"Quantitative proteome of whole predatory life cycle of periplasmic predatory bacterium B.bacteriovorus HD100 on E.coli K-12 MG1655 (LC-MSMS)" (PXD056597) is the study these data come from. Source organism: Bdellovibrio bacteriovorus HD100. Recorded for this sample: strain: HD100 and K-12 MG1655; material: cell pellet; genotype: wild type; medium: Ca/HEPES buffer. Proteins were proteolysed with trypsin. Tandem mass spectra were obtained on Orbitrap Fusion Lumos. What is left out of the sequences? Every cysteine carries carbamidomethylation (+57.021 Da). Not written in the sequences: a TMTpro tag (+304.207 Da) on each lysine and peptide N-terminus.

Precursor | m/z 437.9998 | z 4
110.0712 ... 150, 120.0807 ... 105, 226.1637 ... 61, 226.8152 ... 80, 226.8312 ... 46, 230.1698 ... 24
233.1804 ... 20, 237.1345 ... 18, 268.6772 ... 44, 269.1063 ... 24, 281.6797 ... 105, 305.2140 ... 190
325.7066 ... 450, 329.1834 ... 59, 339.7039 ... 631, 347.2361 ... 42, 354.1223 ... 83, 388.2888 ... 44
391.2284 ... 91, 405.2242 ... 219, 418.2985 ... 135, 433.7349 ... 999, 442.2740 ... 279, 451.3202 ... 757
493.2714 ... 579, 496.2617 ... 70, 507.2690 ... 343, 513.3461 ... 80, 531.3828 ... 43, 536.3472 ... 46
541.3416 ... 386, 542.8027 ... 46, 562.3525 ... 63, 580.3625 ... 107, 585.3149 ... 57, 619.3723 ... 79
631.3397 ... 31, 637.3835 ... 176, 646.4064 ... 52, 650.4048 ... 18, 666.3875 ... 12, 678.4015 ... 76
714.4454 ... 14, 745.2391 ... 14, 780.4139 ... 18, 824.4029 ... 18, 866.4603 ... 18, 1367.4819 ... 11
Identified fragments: 451.3202 y1, 226.1637 y1(2+), 580.3625 y2, 637.3835 y3, 442.2740 b1, 541.3416 b2, 678.4015 b3, 339.7039 b3(2+), 405.2242 b4(2+), 866.4603 b5, 433.7349 b5(2+), 507.2690 b6(2+), 585.3149 b8(2+), 562.3525 y2-H2O, 281.6797 y2-H2O(2+), 619.3723 y3-H2O, 513.3461 a2, 650.4048 a3, 237.1345 internal VH, 269.1063 internal HM, 110.0712 immonium H, 120.0807 immonium F, 305.2140 tag ion
Best candidate: HVHMGFVGEK
Probability: 99%
Elemental formula: C67[13C]14H127N17[15N]4O19S
Calculated mass: 1747.9689 Da
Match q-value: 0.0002
Protein: Pyridoxal phosphate biosynthetic protein (pdxA, Q3V7R5)
Position in protein: 135-144
Precursor neutral mass: 1747.970 Da
Residues the ladder does not order: none